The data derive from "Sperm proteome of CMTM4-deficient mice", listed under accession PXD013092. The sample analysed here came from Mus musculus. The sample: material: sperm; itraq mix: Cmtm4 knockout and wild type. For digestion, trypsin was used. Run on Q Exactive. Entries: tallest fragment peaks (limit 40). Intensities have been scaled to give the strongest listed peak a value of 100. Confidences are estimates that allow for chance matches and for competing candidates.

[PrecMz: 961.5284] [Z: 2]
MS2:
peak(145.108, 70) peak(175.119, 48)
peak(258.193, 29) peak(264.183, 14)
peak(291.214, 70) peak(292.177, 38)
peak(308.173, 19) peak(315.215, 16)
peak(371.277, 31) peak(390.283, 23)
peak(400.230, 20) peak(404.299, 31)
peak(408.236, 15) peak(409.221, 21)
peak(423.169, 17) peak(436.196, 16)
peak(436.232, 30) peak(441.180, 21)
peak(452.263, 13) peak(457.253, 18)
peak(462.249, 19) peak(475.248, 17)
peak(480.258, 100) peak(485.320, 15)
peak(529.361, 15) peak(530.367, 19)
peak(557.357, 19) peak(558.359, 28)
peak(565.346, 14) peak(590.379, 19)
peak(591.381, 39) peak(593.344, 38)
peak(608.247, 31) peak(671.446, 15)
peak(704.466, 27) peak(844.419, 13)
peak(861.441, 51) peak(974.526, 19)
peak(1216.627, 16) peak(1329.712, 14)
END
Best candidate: (+144.10)-YTAILNQIPSQSSSIR
Confidence in the match: 99%
Modified residues: an iTRAQ 4-plex tag on the N-terminus
Chemical formula: C81[13C]3H140N23[15N]O27
Theoretical neutral mass: 1921.0391 Da
Matched intensity: 42%
Protein's organism: Mus musculus
Precursor neutral mass: 1921.042 Da
Stretches of unproven order: N6-Q7, P9-I15
Identified fragments:
* 480.258 = b(3)
* 145.108 = tag ion
* 861.441 = y(8)
* 175.119 = y(1)
* 593.344 = b(4)
* 409.221 = b(2)
* 974.526 = y(9)
* 462.249 = b(3)-18
* 308.173 = b(1)
* 1216.627 = y(11)
* 565.346 = a(4)
* 1329.712 = y(12)
* 844.419 = y(8)-17
* 452.263 = a(3)